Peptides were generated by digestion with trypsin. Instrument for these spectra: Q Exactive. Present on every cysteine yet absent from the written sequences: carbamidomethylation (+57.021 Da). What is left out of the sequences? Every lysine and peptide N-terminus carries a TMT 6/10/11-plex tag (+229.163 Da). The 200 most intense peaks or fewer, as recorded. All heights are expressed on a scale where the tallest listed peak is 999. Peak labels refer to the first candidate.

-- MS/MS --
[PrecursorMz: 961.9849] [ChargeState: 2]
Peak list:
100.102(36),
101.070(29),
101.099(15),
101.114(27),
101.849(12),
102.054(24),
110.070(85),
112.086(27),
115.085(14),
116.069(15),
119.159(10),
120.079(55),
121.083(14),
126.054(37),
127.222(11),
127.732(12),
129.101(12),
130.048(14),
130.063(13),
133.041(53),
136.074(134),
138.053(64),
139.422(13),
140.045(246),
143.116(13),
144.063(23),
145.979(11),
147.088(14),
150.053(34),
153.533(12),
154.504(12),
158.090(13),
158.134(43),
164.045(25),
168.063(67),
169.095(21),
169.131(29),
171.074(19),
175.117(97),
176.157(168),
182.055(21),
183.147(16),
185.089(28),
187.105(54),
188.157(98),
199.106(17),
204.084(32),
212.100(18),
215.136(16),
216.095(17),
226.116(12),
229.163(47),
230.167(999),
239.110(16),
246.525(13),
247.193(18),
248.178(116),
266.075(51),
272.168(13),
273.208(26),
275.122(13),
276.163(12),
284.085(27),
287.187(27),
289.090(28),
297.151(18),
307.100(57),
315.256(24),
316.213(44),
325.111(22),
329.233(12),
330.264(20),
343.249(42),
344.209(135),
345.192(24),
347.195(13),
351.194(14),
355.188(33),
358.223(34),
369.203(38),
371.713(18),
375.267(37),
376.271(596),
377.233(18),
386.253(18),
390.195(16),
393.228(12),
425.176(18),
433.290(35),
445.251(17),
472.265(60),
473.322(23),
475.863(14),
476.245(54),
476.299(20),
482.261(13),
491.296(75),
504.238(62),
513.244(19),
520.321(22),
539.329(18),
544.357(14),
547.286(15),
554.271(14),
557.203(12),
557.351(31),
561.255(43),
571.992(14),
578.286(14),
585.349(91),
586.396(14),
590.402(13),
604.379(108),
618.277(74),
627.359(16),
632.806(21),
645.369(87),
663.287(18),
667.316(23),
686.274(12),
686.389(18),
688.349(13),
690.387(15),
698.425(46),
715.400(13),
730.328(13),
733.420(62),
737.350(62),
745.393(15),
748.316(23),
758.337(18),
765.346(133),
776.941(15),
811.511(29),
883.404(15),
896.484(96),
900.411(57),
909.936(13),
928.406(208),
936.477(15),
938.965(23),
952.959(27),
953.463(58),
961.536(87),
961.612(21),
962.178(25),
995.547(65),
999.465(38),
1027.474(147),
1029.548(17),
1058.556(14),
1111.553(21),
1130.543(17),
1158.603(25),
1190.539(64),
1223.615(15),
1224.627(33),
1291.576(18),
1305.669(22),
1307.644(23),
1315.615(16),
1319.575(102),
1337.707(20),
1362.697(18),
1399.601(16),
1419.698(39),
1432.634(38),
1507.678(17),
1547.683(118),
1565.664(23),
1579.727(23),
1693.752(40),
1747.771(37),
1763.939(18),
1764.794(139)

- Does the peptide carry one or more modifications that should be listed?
  No.

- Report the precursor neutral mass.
  (m/z − 1.00728) × 2 = 1921.955 Da.

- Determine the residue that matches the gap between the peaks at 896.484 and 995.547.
  The two peaks differ by 99.063; this matches valine (V), residue mass 99.068.

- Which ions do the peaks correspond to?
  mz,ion
376.27,y1 +K
491.30,y2 +D
604.38,y3 +L
733.42,y4 +E
896.48,y5 +Y
995.55,y6 +V
1158.60,y7 +Y
1305.67,y8 +F
1362.70,y9 +G
344.21,b1 +N
504.24,b2 +C
561.26,b3 +G
618.28,b4 +G
765.35,b5 +F
928.41,b6 +Y
1027.47,b7 +V
1190.54,b8 +Y
1319.58,b9 +E
1547.68,b11 +LD
748.32,b5-NH3
316.21,a1
476.25,a2
737.35,a5
900.41,a6
1291.58,a9
953.46,prec-NH3++
425.18,int(GGFY)
102.05,immonium E
120.08,immonium F
133.04,immonium C(cam)
136.07,immonium Y
230.17,whole tag
121.08,immonium F 13C

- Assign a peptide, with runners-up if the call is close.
  NCGGFYVYELDK
ID confidence: high, 99%

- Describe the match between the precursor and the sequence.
  Taking 961.9898 as the calculated m/z, the error equals -5.1 ppm.

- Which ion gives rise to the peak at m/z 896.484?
  The signal at m/z 896.484 is annotated y5: the last 5 residues (YELDK), charge 1+.